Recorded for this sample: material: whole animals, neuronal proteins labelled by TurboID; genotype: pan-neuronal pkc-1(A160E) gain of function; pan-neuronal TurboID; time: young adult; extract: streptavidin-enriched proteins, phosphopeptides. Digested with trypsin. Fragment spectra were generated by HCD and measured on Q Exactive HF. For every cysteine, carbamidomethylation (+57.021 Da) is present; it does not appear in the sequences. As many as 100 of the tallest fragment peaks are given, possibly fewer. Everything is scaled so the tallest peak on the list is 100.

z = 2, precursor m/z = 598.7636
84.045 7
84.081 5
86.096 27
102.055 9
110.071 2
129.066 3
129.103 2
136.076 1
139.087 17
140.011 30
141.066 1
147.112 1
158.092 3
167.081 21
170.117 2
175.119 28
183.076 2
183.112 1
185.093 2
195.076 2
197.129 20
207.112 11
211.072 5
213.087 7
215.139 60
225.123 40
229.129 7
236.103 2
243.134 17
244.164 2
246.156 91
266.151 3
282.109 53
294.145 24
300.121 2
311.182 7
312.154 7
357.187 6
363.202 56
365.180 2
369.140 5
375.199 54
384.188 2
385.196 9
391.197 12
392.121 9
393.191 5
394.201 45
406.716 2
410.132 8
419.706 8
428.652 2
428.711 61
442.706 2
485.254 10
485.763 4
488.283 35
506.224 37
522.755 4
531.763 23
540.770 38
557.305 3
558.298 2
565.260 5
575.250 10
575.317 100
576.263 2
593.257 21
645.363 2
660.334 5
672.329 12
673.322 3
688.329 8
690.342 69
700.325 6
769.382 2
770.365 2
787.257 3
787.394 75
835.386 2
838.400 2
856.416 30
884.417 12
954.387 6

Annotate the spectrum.
575.317 y5, 246.156 y2, 787.394 y7, 690.342 y6, 428.711 y8-98(2+), 215.139 a2, 375.199 y3, 282.109 int(PDS-18), 394.201 y7(2+), 225.123 b2-18, 488.283 y4, 856.416 y8-98, 175.119 y1, 86.096 immonium L/I, 243.134 b2, 672.329 y6-18, 485.254 y9-98(2+), 102.055 a1, 392.121 b3-18, 385.196 y7-18(2+), 410.132 b3, 213.087 int(PD), 229.129 y2-17, 312.154 b3-98, 84.045 immonium E-18, 357.187 y3-18, 954.387 y8, 158.092 y1-17, 557.305 y5-18, 673.322 y6-17, 300.121 int(PDS), 769.382 y7-18, 770.365 y7-17, 185.093 int(PD-28)

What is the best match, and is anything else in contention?
ELS[Phospho]PDSLEAR
Confidence: secure

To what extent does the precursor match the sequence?
Referenced to the computed m/z of 598.7634, the error is +0.4 ppm.

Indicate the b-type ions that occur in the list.
b2 and b3.